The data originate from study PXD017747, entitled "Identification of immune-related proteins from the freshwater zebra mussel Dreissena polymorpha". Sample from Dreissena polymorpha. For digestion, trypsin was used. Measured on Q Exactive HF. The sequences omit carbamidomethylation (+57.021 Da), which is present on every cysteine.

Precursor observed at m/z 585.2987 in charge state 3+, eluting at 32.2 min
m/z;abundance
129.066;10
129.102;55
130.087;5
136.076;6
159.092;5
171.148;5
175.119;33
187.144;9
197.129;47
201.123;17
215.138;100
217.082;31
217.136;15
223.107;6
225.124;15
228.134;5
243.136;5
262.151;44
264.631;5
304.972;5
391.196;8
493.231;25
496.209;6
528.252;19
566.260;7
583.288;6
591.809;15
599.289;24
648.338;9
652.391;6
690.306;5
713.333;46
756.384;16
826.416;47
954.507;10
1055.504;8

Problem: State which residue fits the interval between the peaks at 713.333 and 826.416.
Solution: A residue mass of 113.084, that of leucine or isoleucine (L/I), matches the observed gap of 113.083.

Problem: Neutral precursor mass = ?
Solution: That works out to 1752.874 Da: (m/z − 1.00728) × 3.

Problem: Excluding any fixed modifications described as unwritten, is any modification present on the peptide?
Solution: No, none.

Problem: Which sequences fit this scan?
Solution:
* EITDLNNKLNAHESR (firm, 99%)

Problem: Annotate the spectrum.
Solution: 175.119: y1 | 215.138: a2 | 217.082: internal TD | 225.124: b2-H2O | 228.134: internal LN | 243.136: b2 | 262.151: y2 | 264.631: y4 2+ | 391.196: y3 | 528.252: y4 | 583.288: y10-NH3 2+ | 591.809: y10 2+ | 599.289: y5 | 648.338: y11 2+ | 713.333: y6 | 756.384: y13 2+ | 826.416: y7 | 954.507: y8

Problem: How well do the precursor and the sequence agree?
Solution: Calculated m/z 585.2991 implies an error of -0.7 ppm.

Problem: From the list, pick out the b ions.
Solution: b2.

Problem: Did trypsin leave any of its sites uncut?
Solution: The peptide has 1, after K8.